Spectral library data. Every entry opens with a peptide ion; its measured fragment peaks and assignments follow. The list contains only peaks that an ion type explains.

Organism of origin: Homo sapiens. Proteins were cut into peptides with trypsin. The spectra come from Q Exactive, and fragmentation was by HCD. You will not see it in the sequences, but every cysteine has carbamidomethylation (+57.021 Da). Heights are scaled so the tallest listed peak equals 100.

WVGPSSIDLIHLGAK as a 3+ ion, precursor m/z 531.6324
201.123 9 y_2-NH3+
224.104 14 internal-GPS-H2O
242.114 8 internal-GPS
258.161 100 a_2+
263.161 6 y_5++
275.172 37 y_3+
286.156 9 b_2+
308.172 7 internal-HLG
316.151 10 internal-SID
342.203 6 internal-IDL
364.235 22 internal-LIH
379.207 17 internal-HLGA
388.256 45 y_4+
429.237 7 internal-SIDL
479.265 30 internal-DLIH
500.236 8 internal-PSSID
525.316 70 y_5+
638.398 32 y_6+
751.488 18 y_7+
866.509 58 y_8+
979.591 17 y_9+
1066.636 18 y_10+
1153.655 21 y_11+
Conf.: high

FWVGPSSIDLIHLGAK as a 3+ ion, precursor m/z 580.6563
185.093 12 internal-PS
201.124 8 y_2-NH3+
218.151 7 y_2+
223.156 11 internal-IH-CO
224.103 14 internal-GPS-H2O
229.119 5 internal-ID
242.114 9 internal-GPS
251.150 30 internal-IH
254.115 16 internal-PSS-H2O
272.126 10 internal-PSS
275.172 31 y_3+
306.161 100 a_2+
308.172 7 internal-HLG
316.153 10 internal-SID
329.147 7 internal-GPSS
334.155 62 b_2+
342.203 5 internal-IDL
364.237 12 internal-LIH
379.209 14 internal-HLGA
388.257 43 y_4+
429.235 5 internal-SIDL
479.261 25 internal-DLIH
500.236 6 internal-PSSID
525.315 69 y_5+
625.868 10 y_12++
638.400 26 y_6+
654.373 6 y_13++
751.490 25 y_7+
866.513 61 y_8+
979.594 22 y_9+
1066.630 27 y_10+
1153.658 34 y_11+
Conf.: high

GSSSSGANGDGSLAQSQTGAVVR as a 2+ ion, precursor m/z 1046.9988
214.082 17 b_3-H2O+
230.113 6 internal-QT
243.109 6 internal-GAN
274.188 18 y_2+
301.116 8 b_4-H2O+
303.131 8 internal-SSGA
373.258 16 y_3+
444.296 15 y_4+
501.318 30 y_5+
516.209 9 b_7-H2O+
602.365 35 y_6+
730.420 20 y_7+
817.454 79 y_8+
928.485 9 y_9-NH3+
945.510 57 y_9+
1016.548 100 y_10+
1129.638 44 y_11+
1216.663 24 y_12+
1273.692 86 y_13+
1388.705 35 y_14+
1445.740 56 y_15+
1559.778 34 y_16+
1560.782 41 y_16+ isotope
1687.835 18 y_18+
1688.832 22 y_18+ isotope
Conf.: high